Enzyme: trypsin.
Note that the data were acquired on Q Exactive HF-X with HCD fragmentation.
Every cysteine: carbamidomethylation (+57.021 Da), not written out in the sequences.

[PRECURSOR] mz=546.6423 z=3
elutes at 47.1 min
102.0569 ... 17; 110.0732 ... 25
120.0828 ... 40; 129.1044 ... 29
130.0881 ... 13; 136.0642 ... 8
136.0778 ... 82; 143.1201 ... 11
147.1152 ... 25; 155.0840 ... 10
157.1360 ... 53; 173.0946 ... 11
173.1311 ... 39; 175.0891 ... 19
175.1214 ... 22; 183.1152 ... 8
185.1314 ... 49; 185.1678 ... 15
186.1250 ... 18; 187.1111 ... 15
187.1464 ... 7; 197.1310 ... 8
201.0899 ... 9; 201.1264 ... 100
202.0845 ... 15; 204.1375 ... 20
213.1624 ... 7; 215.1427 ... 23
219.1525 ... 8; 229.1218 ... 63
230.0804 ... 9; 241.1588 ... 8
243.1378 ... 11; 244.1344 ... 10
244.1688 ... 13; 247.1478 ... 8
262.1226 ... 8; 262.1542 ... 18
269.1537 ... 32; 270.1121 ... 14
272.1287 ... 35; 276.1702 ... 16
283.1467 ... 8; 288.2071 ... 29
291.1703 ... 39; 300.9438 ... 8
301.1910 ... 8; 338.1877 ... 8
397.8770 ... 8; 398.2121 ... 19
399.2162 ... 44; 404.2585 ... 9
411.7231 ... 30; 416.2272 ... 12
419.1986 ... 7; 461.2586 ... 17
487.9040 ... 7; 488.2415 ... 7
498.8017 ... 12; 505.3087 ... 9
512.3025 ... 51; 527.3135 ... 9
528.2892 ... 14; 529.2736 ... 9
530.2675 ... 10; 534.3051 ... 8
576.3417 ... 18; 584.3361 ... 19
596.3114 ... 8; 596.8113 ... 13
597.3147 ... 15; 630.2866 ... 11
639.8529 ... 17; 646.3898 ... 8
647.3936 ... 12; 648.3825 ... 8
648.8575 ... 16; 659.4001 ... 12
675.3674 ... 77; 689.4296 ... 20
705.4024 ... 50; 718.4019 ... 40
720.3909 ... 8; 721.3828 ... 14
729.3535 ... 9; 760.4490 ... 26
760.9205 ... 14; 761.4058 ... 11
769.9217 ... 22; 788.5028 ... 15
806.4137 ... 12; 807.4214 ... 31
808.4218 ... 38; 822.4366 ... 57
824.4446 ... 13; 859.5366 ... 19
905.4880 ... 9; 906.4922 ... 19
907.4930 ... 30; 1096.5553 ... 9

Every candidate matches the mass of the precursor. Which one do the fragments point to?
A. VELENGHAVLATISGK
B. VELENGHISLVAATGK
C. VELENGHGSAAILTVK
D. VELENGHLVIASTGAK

A = VELENGHAVLATISGK. Per candidate, the matched b and y ions number 14 for A, 12 for B, 9 for C and 9 for D.

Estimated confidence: 0.99
Peaks accounted for:
  147.1152 y1
  204.1375 y2
  291.1703 y3
  404.2585 y4
  505.3087 y5
  576.3417 y6
  689.4296 y7
  788.5028 y8
  859.5366 y9
  498.8017 y10^2
  527.3135 y11^2
  584.3361 y12^2
  648.8575 y13^2
  705.4024 y14^2
  769.9217 y15^2
  229.1218 b2
  129.1044 y1-H2O
  130.0881 y1-NH3
  186.1250 y2-H2O
  187.1111 y2-NH3
  639.8529 y13-H2O^2
  760.9205 y15-H2O^2
  761.4058 y15-NH3^2
  201.1264 a2
  102.0569 immonium E
  110.0732 immonium H